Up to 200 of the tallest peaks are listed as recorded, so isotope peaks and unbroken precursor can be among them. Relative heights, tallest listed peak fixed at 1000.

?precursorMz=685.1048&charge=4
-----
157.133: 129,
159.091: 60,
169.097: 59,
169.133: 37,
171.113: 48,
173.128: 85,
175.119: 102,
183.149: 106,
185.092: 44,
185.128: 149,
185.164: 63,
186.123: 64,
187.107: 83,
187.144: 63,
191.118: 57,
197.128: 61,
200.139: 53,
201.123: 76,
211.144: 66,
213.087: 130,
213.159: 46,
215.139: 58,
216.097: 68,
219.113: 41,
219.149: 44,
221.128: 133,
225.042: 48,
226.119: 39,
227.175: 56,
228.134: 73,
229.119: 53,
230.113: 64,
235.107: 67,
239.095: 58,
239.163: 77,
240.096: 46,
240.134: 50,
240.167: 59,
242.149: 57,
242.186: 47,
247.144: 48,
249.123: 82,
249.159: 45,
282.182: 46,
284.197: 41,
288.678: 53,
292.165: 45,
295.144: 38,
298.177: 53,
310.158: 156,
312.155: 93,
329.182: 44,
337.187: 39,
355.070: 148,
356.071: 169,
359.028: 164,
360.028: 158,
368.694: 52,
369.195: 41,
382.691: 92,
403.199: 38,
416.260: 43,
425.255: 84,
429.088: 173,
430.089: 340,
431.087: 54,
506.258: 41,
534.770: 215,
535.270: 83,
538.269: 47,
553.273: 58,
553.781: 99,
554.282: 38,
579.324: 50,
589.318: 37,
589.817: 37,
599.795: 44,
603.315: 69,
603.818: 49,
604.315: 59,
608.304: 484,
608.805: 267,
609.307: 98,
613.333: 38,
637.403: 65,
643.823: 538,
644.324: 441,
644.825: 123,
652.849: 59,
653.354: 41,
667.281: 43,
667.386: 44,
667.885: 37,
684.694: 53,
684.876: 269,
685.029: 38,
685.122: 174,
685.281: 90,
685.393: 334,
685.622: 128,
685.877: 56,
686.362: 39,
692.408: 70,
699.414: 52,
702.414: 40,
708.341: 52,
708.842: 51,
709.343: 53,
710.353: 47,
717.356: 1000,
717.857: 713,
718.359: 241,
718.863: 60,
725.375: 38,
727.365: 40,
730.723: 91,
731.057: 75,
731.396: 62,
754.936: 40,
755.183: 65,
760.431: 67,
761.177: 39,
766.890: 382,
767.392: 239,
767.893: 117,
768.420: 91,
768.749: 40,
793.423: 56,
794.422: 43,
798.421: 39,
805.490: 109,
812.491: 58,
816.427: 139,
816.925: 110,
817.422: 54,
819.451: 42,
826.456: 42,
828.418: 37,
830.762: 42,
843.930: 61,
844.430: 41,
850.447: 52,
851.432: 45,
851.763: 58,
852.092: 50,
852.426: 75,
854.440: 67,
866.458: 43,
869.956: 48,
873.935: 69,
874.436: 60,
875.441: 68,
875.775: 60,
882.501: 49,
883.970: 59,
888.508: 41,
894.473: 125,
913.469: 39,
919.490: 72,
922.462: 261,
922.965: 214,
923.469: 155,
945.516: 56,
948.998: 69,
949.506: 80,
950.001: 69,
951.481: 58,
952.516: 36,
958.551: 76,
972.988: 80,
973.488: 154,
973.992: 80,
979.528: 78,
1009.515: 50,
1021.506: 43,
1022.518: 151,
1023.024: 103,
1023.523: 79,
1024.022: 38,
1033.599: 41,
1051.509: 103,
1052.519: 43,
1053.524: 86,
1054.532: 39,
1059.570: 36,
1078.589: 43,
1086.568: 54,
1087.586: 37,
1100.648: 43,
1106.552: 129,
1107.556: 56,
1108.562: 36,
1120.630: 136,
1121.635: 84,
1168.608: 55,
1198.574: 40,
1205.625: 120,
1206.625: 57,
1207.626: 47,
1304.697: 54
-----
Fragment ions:
y1 +R 175.12
y7 708.34
y9++ +FR 506.26
y10++ +G 534.77
y11++ +F 608.30
y12++ +A 643.82
y13++ +F 717.36
y14++ +V 766.89
y15++ +V 816.43
y16++ +D 873.94
y17++ +P 922.46
y18++ +T 972.99
y19++ +V 1022.52
y20++ +K 1086.57
y24+++ 875.44
b2 +LA 185.13
b4 +AM[Oxidation] 403.20
b7 +YKV 793.42
b8 +T 894.47
b10 +PD 1106.55
b10++ 553.78
b11 +V 1205.63
b11++ 603.32
b12 +V 1304.70
b12++ 652.85
y10-NH3 1051.51
y11-NH3 1198.57
y11-NH3++ 599.80
a2 157.13
int. VT-CO 173.13
int. PD-CO 185.09
int. FA-CO 191.12
int. VT 201.12
int. PD 213.09
int. TN 216.10
int. FA 219.11
int. VF-CO 219.15
int. VF 247.14
int. YK 292.17
int. VTP 298.18
int. PDV 312.16
int. M[Oxidation]YKV 538.27
y10++ 13C 535.27
b10++ 13C 554.28
b11++ 13C 603.82
b11++ 13C2 604.32
y11++ 13C 608.81
y11++ 13C2 609.31
y12++ 13C 644.32
y12++ 13C2 644.83
b12++ 13C 653.35
y13++ 13C 717.86
y13++ 13C2 718.36
y13++ 13C3 718.86
y14++ 13C 767.39
y14++ 13C2 767.89
b7 13C 794.42
y15++ 13C 816.93
y15++ 13C2 817.42
y16++ 13C 874.44
y24+++ 13C 875.78
y17++ 13C 922.97
y17++ 13C2 923.47
y18++ 13C 973.49
y18++ 13C2 973.99
y19++ 13C 1023.02
y19++ 13C2 1023.52
y19++ 13C3 1024.02
y10-NH3 13C 1052.52
b10 13C 1107.56
b10 13C2 1108.56
b11 13C 1206.63
b11 13C2 1207.63
Peptide matches:
1. LAAM[Oxidation]YKVTPDVVFAFGFRTNFGGGR, secure
PTMs: oxidation on M4; Error: +2.0 ppm; Backbone bonds with an ion: 17 of 24; Source protein: 40S ribosomal protein S24 (RpS24, Q9W229); Order not shown by the fragments: A3-M4, F17-R18, T19-G24
Probable second peptide in the scan: TFSDILLYIQR (2+, m/z 684.88): b2 249.12, y3 416.26, y4 579.32, y5 692.41, y6 805.49, y8 1033.60, y9 1120.63

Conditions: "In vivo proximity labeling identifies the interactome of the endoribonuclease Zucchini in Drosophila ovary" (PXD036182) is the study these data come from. The biological material was derived from Drosophila melanogaster. Sample conditions: material: ovary; genotype: transgenic Zucchini-TurboID; treatment: bait: Zucchini-TurboID; extract: streptavidin-enriched biotinylated peptides. Cleaved with trypsin. Run on Orbitrap Eclipse, fragmented with HCD.